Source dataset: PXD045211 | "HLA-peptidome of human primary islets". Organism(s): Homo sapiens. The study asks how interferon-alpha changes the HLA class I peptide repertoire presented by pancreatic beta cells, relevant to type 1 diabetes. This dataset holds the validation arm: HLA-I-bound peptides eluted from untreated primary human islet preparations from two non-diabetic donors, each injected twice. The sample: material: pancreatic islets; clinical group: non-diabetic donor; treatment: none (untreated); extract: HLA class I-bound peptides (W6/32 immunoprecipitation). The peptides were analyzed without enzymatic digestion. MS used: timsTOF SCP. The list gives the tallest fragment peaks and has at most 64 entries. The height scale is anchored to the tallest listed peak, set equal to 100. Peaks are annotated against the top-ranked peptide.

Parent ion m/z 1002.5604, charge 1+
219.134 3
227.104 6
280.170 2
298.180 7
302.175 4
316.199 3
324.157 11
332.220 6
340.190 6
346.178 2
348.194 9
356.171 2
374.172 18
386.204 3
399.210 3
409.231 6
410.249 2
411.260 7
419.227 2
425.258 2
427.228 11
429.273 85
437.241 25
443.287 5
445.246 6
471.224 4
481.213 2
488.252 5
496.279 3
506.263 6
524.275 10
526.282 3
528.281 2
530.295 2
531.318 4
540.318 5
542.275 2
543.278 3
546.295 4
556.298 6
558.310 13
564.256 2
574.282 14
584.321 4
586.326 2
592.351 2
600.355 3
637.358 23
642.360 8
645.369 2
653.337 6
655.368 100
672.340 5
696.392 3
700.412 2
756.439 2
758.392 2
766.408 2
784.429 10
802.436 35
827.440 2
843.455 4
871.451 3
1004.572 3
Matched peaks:
y2	219.134
internal PE	227.104
internal PLS-H2O	280.170
internal PLS	298.180
internal PEP	324.157
y3	332.220
internal EPL	340.190
b3	348.194
internal FPE	374.172
y4-H2O	411.260
b4-H2O	427.228
y4	429.273
internal PEPL	437.241
b4	445.246
internal FPEP	471.224
internal PEPLS	524.275
a5	546.295
y5	558.310
b5	574.282
y6-H2O	637.358
b6-H2O	653.337
y6	655.368
a7	756.439
b7-H2O	766.408
b7	784.429
y7	802.436
a8	843.455
b8	871.451
Sequence: SLFPEPLSI
Conf.: confident
Modifications: none | Formula: C48H75N9O14 | Mass error: +9.8 ppm | Intensity explained: 79% | Source protein: Ventricular zone-expressed PH domain-containing protein homolog 1 (VEPH1, Q14D04) | Protein's organism: Homo sapiens | Residues the ladder does not order: S1-L2